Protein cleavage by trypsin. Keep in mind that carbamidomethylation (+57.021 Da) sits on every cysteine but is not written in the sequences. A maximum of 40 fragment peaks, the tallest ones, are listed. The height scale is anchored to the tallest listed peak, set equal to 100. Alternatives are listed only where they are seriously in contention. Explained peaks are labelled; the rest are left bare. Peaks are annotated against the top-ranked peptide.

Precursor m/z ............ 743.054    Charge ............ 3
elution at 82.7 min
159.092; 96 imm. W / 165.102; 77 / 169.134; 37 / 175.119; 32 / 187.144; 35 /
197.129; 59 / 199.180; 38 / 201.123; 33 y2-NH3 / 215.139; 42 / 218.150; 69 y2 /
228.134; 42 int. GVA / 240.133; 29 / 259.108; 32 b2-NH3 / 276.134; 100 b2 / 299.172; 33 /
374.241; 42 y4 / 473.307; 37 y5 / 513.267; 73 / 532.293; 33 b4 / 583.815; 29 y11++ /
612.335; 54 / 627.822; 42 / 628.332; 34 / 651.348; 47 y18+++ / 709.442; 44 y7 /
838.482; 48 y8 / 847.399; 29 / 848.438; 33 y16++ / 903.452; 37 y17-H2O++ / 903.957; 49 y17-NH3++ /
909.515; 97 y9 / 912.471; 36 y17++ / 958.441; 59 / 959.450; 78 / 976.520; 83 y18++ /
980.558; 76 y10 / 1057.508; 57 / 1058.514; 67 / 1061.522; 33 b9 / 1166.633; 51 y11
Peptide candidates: {"FQKQEGE(+14.02)LSWAAEHVVGVAK": 0.30, "FQKQE(+14.02)GELSWAAEHVVGVAK": 0.30, "something unlisted": 0.40}
These differ only in where the modification sits.
Observed mass: 2226.140 Da